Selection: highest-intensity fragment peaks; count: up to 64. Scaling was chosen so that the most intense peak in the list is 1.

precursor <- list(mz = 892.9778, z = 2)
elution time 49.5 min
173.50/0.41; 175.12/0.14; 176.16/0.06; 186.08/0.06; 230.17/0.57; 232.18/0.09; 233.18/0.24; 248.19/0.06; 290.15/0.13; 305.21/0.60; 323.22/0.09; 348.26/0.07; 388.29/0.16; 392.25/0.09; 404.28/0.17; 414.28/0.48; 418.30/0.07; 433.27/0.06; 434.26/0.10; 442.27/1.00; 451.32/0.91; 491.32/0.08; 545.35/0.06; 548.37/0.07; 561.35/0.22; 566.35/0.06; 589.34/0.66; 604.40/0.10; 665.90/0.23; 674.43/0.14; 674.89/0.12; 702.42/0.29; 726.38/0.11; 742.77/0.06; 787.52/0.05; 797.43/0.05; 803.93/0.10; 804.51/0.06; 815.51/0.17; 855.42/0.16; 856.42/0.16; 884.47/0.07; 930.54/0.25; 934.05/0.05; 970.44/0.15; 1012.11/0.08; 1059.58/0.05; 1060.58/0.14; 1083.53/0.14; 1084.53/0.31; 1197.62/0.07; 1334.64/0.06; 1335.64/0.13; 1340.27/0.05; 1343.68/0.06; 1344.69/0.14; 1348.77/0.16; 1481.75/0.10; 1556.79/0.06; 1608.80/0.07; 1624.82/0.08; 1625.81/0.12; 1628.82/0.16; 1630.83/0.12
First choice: [TMTpro]-HFILDEC[Carbamidomethyl]DK[TMTpro] 0.99
PTMs: a TMTpro tag on the N-terminus, carbamidomethylation on C7 and a TMTpro tag on K9; Theoretical neutral mass: 1783.9424 Da; Error: -0.8 ppm; Bonds covered: 8 of 8; Protein: Spliceosome RNA helicase Ddx39b (Ddx39b, Q63413); Residues: 192-200; Measured neutral mass: 1783.941 Da; Order not fixed by the main ion series: none
What each peak is:
173.50/0.41 ?; 175.12/0.14 ?; 176.16/0.06 ?; 186.08/0.06 ?; 230.17/0.57 ?; 232.18/0.09 ?; 233.18/0.24 ?; 248.19/0.06 ?; 290.15/0.13 ?; 305.21/0.60 cleaved tag; 323.22/0.09 ?; 348.26/0.07 ?; 388.29/0.16 ?; 392.25/0.09 ?; 404.28/0.17 ?; 414.28/0.48 a_1; 418.30/0.07 ?; 433.27/0.06 ?; 434.26/0.10 ?; 442.27/1.00 b_1; 451.32/0.91 y_1; 491.32/0.08 ?; 545.35/0.06 ?; 548.37/0.07 ?; 561.35/0.22 a_2; 566.35/0.06 y_2; 589.34/0.66 b_2; 604.40/0.10 ?; 665.90/0.23 ?; 674.43/0.14 a_3; 674.89/0.12 ?; 702.42/0.29 b_3; 726.38/0.11 y_3; 742.77/0.06 ?; 787.52/0.05 a_4; 797.43/0.05 ?; 803.93/0.10 ?; 804.51/0.06 ?; 815.51/0.17 b_4; 855.42/0.16 y_4; 856.42/0.16 y_4 isotope; 884.47/0.07 ?; 930.54/0.25 b_5; 934.05/0.05 ?; 970.44/0.15 y_5; 1012.11/0.08 ?; 1059.58/0.05 b_6; 1060.58/0.14 ?; 1083.53/0.14 y_6; 1084.53/0.31 ?; 1197.62/0.07 ?; 1334.64/0.06 b_8; 1335.64/0.13 ?; 1340.27/0.05 ?; 1343.68/0.06 y_8; 1344.69/0.14 ?; 1348.77/0.16 ?; 1481.75/0.10 ?; 1556.79/0.06 ?; 1608.80/0.07 ?; 1624.82/0.08 ?; 1625.81/0.12 ?; 1628.82/0.16 ?; 1630.83/0.12 ?

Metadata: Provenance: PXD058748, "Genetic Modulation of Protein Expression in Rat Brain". Sample species: Rattus norvegicus. Sample details: material: whole brain. The digestion used trypsin. The fragmentation method was HCD, and the measurements were made on Orbitrap Fusion.